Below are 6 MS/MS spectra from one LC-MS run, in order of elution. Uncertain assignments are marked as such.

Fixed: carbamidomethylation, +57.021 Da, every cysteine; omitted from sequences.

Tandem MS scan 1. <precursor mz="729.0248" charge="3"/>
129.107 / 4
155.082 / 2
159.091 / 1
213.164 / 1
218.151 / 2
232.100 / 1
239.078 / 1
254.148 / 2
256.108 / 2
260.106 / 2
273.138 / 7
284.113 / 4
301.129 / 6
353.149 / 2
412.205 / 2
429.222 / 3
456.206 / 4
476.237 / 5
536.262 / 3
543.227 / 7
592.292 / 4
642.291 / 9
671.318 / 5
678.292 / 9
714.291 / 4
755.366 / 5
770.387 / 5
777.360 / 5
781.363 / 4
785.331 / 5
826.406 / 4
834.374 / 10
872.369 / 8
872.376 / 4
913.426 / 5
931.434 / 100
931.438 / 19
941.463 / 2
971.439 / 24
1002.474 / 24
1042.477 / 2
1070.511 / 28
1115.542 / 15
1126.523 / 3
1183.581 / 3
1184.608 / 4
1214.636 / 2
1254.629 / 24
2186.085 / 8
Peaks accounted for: 218.151 y(2) | 476.237 y(4) | 678.292 y(6) | 777.360 y(7) | 834.374 y(8) | 931.438 y(9) | 1002.474 y(10) | 1115.542 y(11) | 1214.636 y(12) | 301.129 b(2) | 429.222 b(3) | 872.369 b(7) | 971.439 b(8) | 1070.511 b(9) | 1183.581 b(10) | 592.292 b(10)++ | 1254.629 b(11) | 913.426 y(9)-H2O | 412.205 b(3)-NH3 | 273.138 a(2) | 155.082 int PG | 254.148 int PGV | 260.106 int CV | 456.206 int PGVSD | 642.291 int PGECVV | 159.091 immonium W
Best match: NWKPGECVVIAPGVSDEEAK
Estimated probability: 99%
Other candidates: none in contention
Formula: C95H149N25O32S
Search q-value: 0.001
Observed mass: 2184.053 Da

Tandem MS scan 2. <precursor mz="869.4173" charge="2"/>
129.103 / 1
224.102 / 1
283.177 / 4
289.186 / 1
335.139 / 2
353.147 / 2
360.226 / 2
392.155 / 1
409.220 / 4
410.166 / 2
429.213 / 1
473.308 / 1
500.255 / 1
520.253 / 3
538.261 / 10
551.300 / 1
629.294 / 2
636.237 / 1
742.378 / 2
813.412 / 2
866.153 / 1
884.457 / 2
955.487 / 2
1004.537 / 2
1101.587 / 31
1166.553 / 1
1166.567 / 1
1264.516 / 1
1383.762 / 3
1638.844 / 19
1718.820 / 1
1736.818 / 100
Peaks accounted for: 360.226 y(3) | 473.308 y(4) | 1264.516 b(10) | 129.103 y(1)-H2O | 1166.553 b(10)-H3PO4 | 1736.818 prec
Best match: AEHT[+79.9663]ILNEFELNVK with an M+1 precursor
Estimated probability: 60%
Other candidates: none in contention
Observed mass: 1736.820 Da (M+1 peak)

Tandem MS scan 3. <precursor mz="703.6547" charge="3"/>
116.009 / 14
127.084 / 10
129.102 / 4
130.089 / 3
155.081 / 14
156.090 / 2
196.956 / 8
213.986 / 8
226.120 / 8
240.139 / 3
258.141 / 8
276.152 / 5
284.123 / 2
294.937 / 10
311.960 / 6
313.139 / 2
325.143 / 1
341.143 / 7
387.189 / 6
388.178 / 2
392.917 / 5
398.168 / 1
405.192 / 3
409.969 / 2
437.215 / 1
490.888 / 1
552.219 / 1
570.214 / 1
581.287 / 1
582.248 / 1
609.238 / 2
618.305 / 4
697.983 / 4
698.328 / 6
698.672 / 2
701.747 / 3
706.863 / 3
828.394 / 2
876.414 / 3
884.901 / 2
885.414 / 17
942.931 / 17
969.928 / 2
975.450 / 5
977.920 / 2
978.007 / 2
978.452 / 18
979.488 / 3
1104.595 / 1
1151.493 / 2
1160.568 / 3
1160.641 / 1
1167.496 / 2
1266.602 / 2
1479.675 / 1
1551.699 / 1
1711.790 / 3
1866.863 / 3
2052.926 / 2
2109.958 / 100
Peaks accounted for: 276.152 y(2) | 405.192 y(3) | 618.305 y(5) | 975.450 y(8) | 1160.568 y(10) | 1711.790 y(16) | 884.901 y(17)++ | 977.920 y(19)++ | 155.081 b(2) | 226.120 b(3) | 341.143 b(4) | 398.168 b(5) | 129.102 y(1)-H2O | 258.141 y(2)-H2O | 387.189 y(3)-H2O | 388.178 y(3)-NH3 | 828.394 y(7)-H2O | 127.084 a(2) | 697.983 prec-NH3+++ | 284.123 int PAD
Best match: GPADGGNEGGHGKEEVNVEEK
Estimated probability: 90%
Other candidates: none in contention
Formula: C85H133N27O36
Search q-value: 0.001
Observed mass: 2107.942 Da

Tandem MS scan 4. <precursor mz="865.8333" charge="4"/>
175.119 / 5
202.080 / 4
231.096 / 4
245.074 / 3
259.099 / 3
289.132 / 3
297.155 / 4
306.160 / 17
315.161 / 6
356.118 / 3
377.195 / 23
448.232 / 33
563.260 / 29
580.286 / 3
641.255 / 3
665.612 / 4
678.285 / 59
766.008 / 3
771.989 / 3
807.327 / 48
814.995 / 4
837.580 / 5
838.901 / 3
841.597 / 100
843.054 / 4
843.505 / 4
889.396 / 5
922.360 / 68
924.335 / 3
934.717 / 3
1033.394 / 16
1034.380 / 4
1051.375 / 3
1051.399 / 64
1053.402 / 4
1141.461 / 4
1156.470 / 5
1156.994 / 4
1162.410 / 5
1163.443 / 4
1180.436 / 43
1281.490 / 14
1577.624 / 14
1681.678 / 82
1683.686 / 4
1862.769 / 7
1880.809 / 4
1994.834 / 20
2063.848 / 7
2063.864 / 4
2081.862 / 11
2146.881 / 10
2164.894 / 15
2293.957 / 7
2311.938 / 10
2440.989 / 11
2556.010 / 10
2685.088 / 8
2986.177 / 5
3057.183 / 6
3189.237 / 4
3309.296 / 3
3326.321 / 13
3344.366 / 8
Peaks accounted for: 175.119 y(1) | 306.160 y(2) | 377.195 y(3) | 448.232 y(4) | 563.260 y(5) | 678.285 y(6) | 807.327 y(7) | 922.360 y(8) | 1051.399 y(9) | 1180.436 y(10) | 202.080 b(2) | 315.161 b(3) | 580.286 b(6) | 889.396 b(9) | 289.132 y(2)-NH3 | 1033.394 y(9)-H2O | 1034.380 y(9)-NH3 | 297.155 b(3)-H2O | 1577.624 b(15)-NH3 | 245.074 int ED
Best match: NSIAGHGHDH[+15.9949]DHGQDTGGSNST[+79.9663]EEDEDDAAMR with an M+2 precursor
Estimated probability: 30%
Other candidates: NSIAGHGHDHDH[+15.9949]GQDTGGSNST[+79.9663]EEDEDDAAMR with an M+2 precursor, probability 30%
The fragments leave the site open.
Observed mass: 3459.304 Da (M+2 peak)

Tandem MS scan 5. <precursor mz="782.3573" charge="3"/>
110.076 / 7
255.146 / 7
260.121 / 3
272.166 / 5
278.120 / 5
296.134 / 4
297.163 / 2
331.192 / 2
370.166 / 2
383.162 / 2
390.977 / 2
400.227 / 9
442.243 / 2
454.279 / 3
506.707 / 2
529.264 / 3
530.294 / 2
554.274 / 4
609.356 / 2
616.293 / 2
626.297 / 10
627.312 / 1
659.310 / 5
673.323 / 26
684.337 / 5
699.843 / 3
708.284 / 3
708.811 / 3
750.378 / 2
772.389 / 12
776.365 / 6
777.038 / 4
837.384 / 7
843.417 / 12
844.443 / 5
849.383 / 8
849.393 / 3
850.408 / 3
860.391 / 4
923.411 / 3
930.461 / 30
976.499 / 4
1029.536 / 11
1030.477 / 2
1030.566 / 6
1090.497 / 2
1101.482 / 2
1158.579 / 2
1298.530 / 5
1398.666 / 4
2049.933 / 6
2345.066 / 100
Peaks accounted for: 272.166 y(2) | 400.227 y(4) | 529.264 y(5) | 616.293 y(6) | 673.323 y(7) | 772.389 y(8) | 843.417 y(9) | 930.461 y(10) | 1029.536 y(11) | 1398.666 y(15) | 699.843 y(15)++ | 860.391 y(18)++ | 2049.933 y(21) | 296.134 b(3) | 383.162 b(4) | 626.297 b(6) | 255.146 y(2)-NH3 | 976.499 y(21)-H3PO4++ | 278.120 b(3)-H2O | 849.393 b(9)-H3PO4 | 1090.497 b(12)-H3PO4 | 1298.530 b(13)-H2O | 659.310 b(14)-H3PO4++ | 776.365 prec-H2O+++ | 370.166 int PGSQ
Best match: SAHSSRPGS[+79.9663]PGSQVSAVGSEGAPR
Estimated probability: 95%
Other candidates: none in contention
Formula: C91H150N33O38P
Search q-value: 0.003
Observed mass: 2344.050 Da

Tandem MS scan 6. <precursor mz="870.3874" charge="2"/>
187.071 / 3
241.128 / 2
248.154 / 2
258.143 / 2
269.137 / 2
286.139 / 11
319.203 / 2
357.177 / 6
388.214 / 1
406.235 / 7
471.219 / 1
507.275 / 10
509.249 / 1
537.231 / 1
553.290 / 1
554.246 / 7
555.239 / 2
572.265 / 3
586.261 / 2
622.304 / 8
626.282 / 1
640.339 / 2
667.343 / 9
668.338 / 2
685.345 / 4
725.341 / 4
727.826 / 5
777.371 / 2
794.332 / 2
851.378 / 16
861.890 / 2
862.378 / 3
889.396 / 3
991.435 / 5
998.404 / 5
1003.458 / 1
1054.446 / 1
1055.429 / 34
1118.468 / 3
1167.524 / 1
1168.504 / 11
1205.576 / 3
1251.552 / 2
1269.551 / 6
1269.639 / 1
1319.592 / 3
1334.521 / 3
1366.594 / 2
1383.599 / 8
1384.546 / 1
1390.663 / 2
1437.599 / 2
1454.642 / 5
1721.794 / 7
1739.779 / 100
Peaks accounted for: 319.203 y(3) | 406.235 y(4) | 507.275 y(5) | 622.304 y(6) | 851.378 y(9) | 998.404 y(10) | 1055.429 y(11) | 1168.504 y(12) | 1269.551 y(13) | 1383.599 y(14) | 1454.642 y(15) | 727.826 y(15)++ | 777.371 y(16)++ | 187.071 b(2) | 286.139 b(3) | 357.177 b(4) | 471.219 b(5) | 572.265 b(6) | 685.345 b(7) | 889.396 b(9) | 1003.458 b(11) | 1118.468 b(12) | 388.214 y(4)-H2O | 991.435 y(11)-CH4SO | 1251.552 y(13)-H2O | 626.282 y(13)-H2O++ | 1366.594 y(14)-NH3 | 1437.599 y(15)-NH3 | 554.246 b(6)-H2O | 555.239 b(6)-NH3 | 667.343 b(7)-H2O | 725.341 b(8)-NH3 | 258.143 a(3) | 861.890 prec-NH3++ | 1739.779 prec
Best match: DAVANTLGM[+15.9949]GGDN[+0.9840]TSATK
Estimated probability: 99%
Other candidates: none in contention
Formula: C68H114N20O31S
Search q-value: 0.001
Observed mass: 1738.760 Da

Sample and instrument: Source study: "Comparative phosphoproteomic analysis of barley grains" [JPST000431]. The study asks how abscisic acid signalling through protein phosphorylation changes during after-ripening, when barley seed dormancy is lost. Phosphoproteomes of embryos from barley grains were compared. Sample conditions: organism: Hordeum vulgare; material: seed embryo; extract: phosphopeptide enrichment (HAMMOC). Peptides were produced with trypsin as the protease. Spectrometer: TripleTOF 5600.